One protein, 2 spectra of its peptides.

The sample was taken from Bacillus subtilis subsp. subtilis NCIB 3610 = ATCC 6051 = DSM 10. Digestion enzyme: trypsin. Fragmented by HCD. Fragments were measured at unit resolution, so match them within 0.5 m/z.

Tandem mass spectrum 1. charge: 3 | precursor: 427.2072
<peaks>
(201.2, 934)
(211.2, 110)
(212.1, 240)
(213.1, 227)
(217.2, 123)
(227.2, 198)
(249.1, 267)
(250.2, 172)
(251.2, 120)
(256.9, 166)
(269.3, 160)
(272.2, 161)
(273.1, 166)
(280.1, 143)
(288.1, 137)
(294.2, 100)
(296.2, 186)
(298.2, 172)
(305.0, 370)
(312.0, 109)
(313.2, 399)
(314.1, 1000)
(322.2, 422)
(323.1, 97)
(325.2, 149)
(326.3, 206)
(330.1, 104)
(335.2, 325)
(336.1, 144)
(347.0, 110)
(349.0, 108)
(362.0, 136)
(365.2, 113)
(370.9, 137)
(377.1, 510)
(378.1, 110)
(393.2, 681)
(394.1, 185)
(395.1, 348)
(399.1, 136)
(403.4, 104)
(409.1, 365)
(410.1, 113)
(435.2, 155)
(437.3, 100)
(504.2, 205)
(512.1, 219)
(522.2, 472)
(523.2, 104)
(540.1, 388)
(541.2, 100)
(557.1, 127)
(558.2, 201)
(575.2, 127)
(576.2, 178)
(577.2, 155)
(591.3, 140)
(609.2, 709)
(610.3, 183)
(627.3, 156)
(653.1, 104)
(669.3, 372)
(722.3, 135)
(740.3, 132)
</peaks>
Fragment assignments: 322.2 y2 +FR, 393.2 y3 +A, 522.2 y4 +E, 609.2 y5 +S, 305.0 y5 2+, 722.3 y6 +I, 362.0 y6 2+, 395.1 b3 +EQH, 558.2 b4 +Y, 377.1 b3-H2O, 540.1 b4-H2O, 394.1 y3 isotope, 523.2 y4 isotope, 610.3 y5 isotope
Candidate sequences:
#1 EQHYISEAFR (confidence 99%)

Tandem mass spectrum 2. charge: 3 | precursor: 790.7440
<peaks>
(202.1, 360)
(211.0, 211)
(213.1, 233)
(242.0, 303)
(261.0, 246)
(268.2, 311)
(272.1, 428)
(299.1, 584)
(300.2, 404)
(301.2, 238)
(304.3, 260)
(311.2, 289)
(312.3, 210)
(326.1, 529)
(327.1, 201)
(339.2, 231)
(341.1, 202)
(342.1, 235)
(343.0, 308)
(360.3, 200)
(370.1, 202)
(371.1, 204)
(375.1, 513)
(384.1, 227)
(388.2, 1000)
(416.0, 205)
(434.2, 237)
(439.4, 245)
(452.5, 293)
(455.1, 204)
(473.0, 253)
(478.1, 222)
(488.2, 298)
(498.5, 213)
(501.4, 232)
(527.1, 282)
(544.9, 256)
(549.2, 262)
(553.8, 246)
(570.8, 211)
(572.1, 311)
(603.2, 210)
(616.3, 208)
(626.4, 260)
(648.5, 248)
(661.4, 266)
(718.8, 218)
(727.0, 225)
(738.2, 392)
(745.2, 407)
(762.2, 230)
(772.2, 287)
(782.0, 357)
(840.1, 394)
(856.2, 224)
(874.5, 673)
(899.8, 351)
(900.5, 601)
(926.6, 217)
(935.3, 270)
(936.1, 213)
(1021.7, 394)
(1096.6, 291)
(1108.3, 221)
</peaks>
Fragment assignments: 304.3 y2 +ER, 375.1 y3 +A, 488.2 y4 +L, 616.3 y5 +Q, 745.2 y6 +E, 874.5 y7 +E, 1021.7 y8 +F, 1108.3 y9 +S, 661.4 y11 2+ +VN, 899.8 y16 2+, 935.3 y17 2+ +A, 202.1 b2 +SN, 388.2 b3 +W, 572.1 b5 +IA, 370.1 b3-H2O, 371.1 b3-NH3
Candidate sequences:
#1 SNWIAPLGPLVNSFEEQLAER (confidence 99%)

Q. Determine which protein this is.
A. Putative pyridoxal phosphate-dependent aminotransferase EpsN (epsN, Q795J3).

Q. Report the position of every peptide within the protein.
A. EQHYISEAFR (16-25), SNWIAPLGPLVNSFEEQLAER (26-46).

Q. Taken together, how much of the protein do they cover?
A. They account for 31 of the protein's 388 residues (8%).